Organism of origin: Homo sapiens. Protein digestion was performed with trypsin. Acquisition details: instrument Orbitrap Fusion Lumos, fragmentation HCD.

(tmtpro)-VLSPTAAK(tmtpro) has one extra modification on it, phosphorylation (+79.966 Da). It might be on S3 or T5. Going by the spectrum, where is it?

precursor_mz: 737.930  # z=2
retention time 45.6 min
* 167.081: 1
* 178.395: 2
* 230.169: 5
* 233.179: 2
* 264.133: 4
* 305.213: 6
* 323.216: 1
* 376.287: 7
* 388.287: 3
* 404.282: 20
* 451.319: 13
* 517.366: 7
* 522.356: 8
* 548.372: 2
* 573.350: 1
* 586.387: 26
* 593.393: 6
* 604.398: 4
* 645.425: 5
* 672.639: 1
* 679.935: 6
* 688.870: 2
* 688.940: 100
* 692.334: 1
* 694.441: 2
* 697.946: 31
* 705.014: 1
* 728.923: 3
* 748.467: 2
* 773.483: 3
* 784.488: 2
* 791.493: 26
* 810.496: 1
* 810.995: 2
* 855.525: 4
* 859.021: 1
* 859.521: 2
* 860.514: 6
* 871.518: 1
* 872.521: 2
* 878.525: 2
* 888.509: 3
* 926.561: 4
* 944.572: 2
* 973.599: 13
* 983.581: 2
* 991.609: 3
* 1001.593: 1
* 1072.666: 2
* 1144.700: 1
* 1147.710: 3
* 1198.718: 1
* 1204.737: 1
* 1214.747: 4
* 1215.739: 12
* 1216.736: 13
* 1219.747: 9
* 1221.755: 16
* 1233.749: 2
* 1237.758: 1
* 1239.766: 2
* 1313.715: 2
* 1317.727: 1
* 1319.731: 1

(tmtpro)-VLS(ph)PTAAK(tmtpro), with S3 as the site. Take y4 at 694.441 and y5 at 791.493: this evidence fits S3 and not T5.

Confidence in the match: 99%
Annotated peaks: 688.94 = prec-H3PO4++; 791.49 = y5; 586.39 = b3-H3PO4; 404.28 = b1; 973.60 = y7-H3PO4; 451.32 = y1; 522.36 = y2; 517.37 = b2; 376.29 = a1; 305.21 = whole tag; 593.39 = y3; 860.51 = y6-H3PO4; 926.56 = b7-H3PO4; 855.53 = b6-H3PO4; 728.92 = prec-H2O++; 773.48 = y5-H2O; 784.49 = b5-H3PO4; 694.44 = y4